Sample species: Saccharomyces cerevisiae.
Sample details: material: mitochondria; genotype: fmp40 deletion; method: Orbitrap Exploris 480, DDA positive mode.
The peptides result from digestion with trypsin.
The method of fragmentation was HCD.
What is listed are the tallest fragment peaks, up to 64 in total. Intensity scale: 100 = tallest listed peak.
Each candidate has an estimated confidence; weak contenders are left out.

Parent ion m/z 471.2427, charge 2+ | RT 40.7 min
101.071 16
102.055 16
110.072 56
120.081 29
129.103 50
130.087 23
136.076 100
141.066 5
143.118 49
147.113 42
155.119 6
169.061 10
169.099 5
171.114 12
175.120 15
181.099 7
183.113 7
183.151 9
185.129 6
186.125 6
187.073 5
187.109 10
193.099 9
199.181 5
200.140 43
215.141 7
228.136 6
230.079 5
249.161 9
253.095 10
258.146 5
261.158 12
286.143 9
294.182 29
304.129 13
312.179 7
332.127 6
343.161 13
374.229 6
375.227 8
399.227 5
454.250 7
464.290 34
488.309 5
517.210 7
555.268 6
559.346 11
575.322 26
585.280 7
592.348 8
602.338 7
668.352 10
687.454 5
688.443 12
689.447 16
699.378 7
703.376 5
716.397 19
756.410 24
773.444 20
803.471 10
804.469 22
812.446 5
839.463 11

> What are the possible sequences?
EGYQGLFK
Confidence: 0.99
Not ruled out: none

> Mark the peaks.
imm(Q) 101.071, a1 102.055, imm(F) 120.081, y1-H2O 129.103, y1-NH3 130.087, imm(Y) 136.076, y1 147.113, b2-H2O 169.061, b2 187.073, y2 294.182, b3-H2O 332.127, y4 464.290, b5-H2O 517.210, y5-NH3 575.322, y5 592.348

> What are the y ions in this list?
y1, y2, y4 and y5.

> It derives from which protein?
Suppressor of aac2 lethality (SAL1, A6ZRZ7), residues 508 to 515.

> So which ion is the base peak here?
The peak at m/z 136.076 is the ion imm(Y), which here means the immonium ion of tyrosine.

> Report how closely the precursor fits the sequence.
Expected m/z 471.2400; deviation +5.7 ppm.